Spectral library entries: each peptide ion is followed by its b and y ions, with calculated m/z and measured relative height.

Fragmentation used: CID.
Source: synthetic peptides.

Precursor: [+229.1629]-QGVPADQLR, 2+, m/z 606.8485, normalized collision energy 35
175.119;3 = y1,
288.203;1 = y2,
358.229;14 = b1,
415.250;20 = b2,
416.262;85 = y3,
514.319;80 = b3,
531.289;3 = y4,
611.371;1 = b4,
682.409;17 = b5,
699.378;62 = y6,
797.435;100 = b6,
798.447;9 = y7,
855.468;37 = y8,
925.494;17 = b7,
1038.578;12 = b8

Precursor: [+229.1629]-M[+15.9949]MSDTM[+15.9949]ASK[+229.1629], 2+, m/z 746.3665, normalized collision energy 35
376.276;20 = y1,
377.206;12 = b1,
463.308;19 = y2,
508.246;9 = b2,
534.345;17 = y3,
595.278;11 = b3,
681.380;50 = y4,
710.305;100 = b4,
782.428;86 = y5,
811.353;11 = b5,
897.455;12 = y6,
958.388;8 = b6,
984.487;14 = y7,
1029.425;8 = b7,
1115.527;11 = y8,
1116.457;12 = b8

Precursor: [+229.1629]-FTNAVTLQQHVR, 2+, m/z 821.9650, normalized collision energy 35
274.187;4 = y2,
377.239;48 = b1,
411.246;12 = y3,
478.286;24 = b2,
490.785;2 = y8^2,
539.305;20 = y4,
592.329;43 = b3,
633.849;7 = y11^2,
663.366;100 = b4,
667.363;36 = y5,
685.375;53 = b10^2,
734.909;48 = b11^2,
762.435;82 = b5,
780.448;47 = y6,
863.482;42 = b6,
881.495;99 = y7,
976.567;26 = b7,
980.564;59 = y8,
1051.601;47 = y9,
1104.625;35 = b8,
1165.644;51 = y10,
1232.684;42 = b9,
1266.691;88 = y11,
1369.743;26 = b10,
1468.811;25 = b11

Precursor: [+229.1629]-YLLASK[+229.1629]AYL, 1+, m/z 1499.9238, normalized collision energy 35
506.318;7 = b2,
619.402;14 = b3,
690.439;15 = b4,
723.460;7 = y4,
777.471;8 = b5,
810.492;15 = y5,
881.529;12 = y6,
994.613;11 = y7,
1107.698;16 = y8,
1134.729;67 = b6,
1205.766;100 = b7,
1368.829;94 = b8

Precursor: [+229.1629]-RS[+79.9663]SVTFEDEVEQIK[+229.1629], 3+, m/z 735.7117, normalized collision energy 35
277.138;3 = b2^2,
370.189;3 = b4^2,
373.734;2 = y4^2,
376.276;100 = y1,
386.271;5 = b1,
420.713;2 = b5^2,
423.268;3 = y5^2,
487.790;6 = y6^2,
489.360;54 = y2,
494.247;5 = b6^2,
545.303;7 = y7^2,
553.270;2 = b2,
558.768;25 = b7^2,
609.824;9 = y8^2,
616.281;93 = b8^2,
617.418;56 = y3,
640.302;28 = b3,
680.803;61 = b9^2,
683.359;16 = y9^2,
739.370;4 = b4,
746.461;59 = y4,
783.417;6 = y11^2,
794.858;47 = b11^2,
826.933;6 = y12^2,
840.418;5 = b5,
845.529;29 = y5,
858.888;85 = b12^2,
910.432;4 = y13^2,
915.430;64 = b13^2,
974.572;18 = y6,
987.486;5 = b6,
1089.599;8 = y7,
1116.529;3 = b7,
1218.641;6 = y8,
1231.556;4 = b8,
1360.598;2 = b9,
1365.710;3 = y9,
1459.667;2 = b10,
1466.758;1 = y10

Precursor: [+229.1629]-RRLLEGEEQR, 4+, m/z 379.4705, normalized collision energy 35
175.119;8 = y1,
181.462;4 = b2^3,
219.157;2 = b3^3,
256.852;10 = b4^3,
271.690;2 = b2^2,
299.866;55 = b5^3,
303.178;57 = y2,
309.646;4 = y5^2,
318.873;25 = b6^3,
328.232;6 = b3^2,
361.887;57 = b7^3,
374.167;4 = y6^2,
384.774;4 = b4^2,
386.271;2 = b1,
404.901;100 = b8^3,
432.220;25 = y3,
447.588;16 = b9^3,
449.295;8 = b5^2,
477.806;12 = b6^2,
542.372;31 = b2,
561.263;2 = y4,
606.849;14 = b8^2,
618.284;10 = y5

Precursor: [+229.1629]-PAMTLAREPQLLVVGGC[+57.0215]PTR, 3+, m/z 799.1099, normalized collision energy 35
276.167;1 = y2,
324.150;3 = y6^2,
327.223;1 = b1,
373.219;9 = y3,
373.684;3 = y7^2,
398.260;12 = b2,
479.761;3 = y9^2,
485.789;25 = b7^2,
529.301;18 = b3,
533.250;6 = y4,
536.303;28 = y10^2,
550.310;34 = b8^2,
590.271;13 = y5,
598.837;6 = b9^2,
600.332;9 = y11^2,
630.348;26 = b4,
647.293;47 = y6,
648.858;25 = y12^2,
662.866;34 = b10^2,
713.380;18 = y13^2,
719.408;56 = b11^2,
743.432;29 = b5,
746.361;75 = y7,
775.950;100 = b12^2,
791.430;7 = y14^2,
814.469;19 = b6,
825.484;72 = b13^2,
826.949;26 = y15^2,
845.430;38 = y8,
875.018;37 = b14^2,
883.491;18 = y16^2,
903.529;16 = b15^2,
932.040;16 = b16^2,
934.015;29 = y17^2,
958.514;28 = y9,
970.571;6 = b7,
999.535;46 = y18^2,
1012.055;40 = b17^2,
1035.053;19 = y19^2,
1060.582;3 = b18^2,
1071.598;15 = y10,
1099.613;16 = b8,
1111.105;49 = b19^2,
1196.666;1 = b9,
1199.656;4 = y11,
1296.709;43 = y12,
1324.724;1 = b10,
1425.752;9 = y13,
1437.809;1 = b11,
1550.893;3 = b12

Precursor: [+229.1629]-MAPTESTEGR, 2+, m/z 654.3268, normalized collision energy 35
232.140;30 = y2,
361.211;57 = b1,
432.248;65 = b2,
438.707;1 = y8^2,
462.231;4 = y4,
529.301;5 = b3,
549.263;59 = y5,
630.348;20 = b4,
678.305;5 = y6,
759.391;54 = b5,
779.353;6 = y7,
846.423;16 = b6,
876.406;100 = y8,
947.471;78 = b7,
1076.513;58 = b8,
1133.535;19 = b9

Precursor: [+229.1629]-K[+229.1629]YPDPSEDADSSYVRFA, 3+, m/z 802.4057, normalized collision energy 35
294.218;1 = b1^2,
375.749;4 = b2^2,
481.789;100 = b4^2,
573.832;1 = b6^2,
587.428;2 = b1,
638.353;2 = b7^2,
695.866;9 = b8^2,
722.323;2 = y13^2,
731.385;2 = b9^2,
742.388;1 = y6,
750.491;1 = b2,
788.898;4 = b10^2,
829.420;10 = y7,
875.930;1 = b12^2,
944.447;2 = y8,
957.462;1 = b13^2,
962.571;3 = b4,
1015.484;5 = y9,
1130.511;2 = y10,
1443.639;28 = y13

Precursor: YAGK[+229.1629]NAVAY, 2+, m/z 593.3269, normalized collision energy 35
182.081;7 = y1,
235.108;2 = b2,
253.118;11 = y2,
292.129;2 = b3,
325.197;1 = b4^2,
352.187;3 = y3,
382.219;2 = b5^2,
417.737;7 = b6^2,
423.224;3 = y4,
447.766;1 = y6^2,
467.271;87 = b7^2,
476.277;6 = y7^2,
502.790;100 = b8^2,
511.795;19 = y8^2,
537.267;3 = y5,
649.387;19 = b4,
763.430;6 = b5,
834.467;10 = b6,
933.536;17 = b7,
951.546;2 = y7,
1004.573;1 = b8

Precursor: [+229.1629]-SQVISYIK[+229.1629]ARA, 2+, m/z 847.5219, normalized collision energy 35
317.202;8 = b1,
445.261;21 = b2,
475.803;1 = y6^2,
544.329;27 = b3,
575.861;3 = y8^2,
625.395;3 = y9^2,
657.413;23 = b4,
674.451;15 = y4,
689.424;15 = y10^2,
724.948;10 = b9^2,
744.445;17 = b5,
787.535;11 = y5,
802.998;100 = b10^2,
907.509;6 = b6,
950.598;11 = y6,
1020.593;11 = b7,
1037.630;39 = y7,
1150.715;29 = y8,
1249.783;12 = y9,
1377.851;13 = b8,
1448.888;4 = b9

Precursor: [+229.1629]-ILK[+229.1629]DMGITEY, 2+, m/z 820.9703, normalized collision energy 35
343.254;12 = b1,
412.171;2 = y3,
456.338;5 = b2,
525.255;1 = y4,
530.335;16 = b5^2,
558.846;48 = b6^2,
582.277;1 = y5,
593.305;1 = y8^2,
615.388;64 = b7^2,
665.912;48 = b8^2,
713.317;5 = y6,
730.433;100 = b9^2,
813.596;4 = b3,
928.623;26 = b4,
1059.664;5 = b5,
1116.685;6 = b6,
1185.602;7 = y8,
1229.769;11 = b7,
1298.686;15 = y9,
1330.817;1 = b8

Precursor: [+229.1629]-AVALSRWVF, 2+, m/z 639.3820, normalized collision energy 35
265.155;2 = y2,
301.207;21 = b1,
400.276;27 = b2,
414.269;68 = b6^2,
439.748;1 = y7^2,
451.234;1 = y3,
471.313;22 = b3,
489.282;1 = y8^2,
507.308;49 = b7^2,
556.843;100 = b8^2,
584.397;25 = b4,
607.335;7 = y4,
671.429;10 = b5,
694.367;10 = y5,
807.451;12 = y6,
827.530;5 = b6,
878.488;31 = y7,
977.557;28 = y8,
1013.609;3 = b7,
1112.678;1 = b8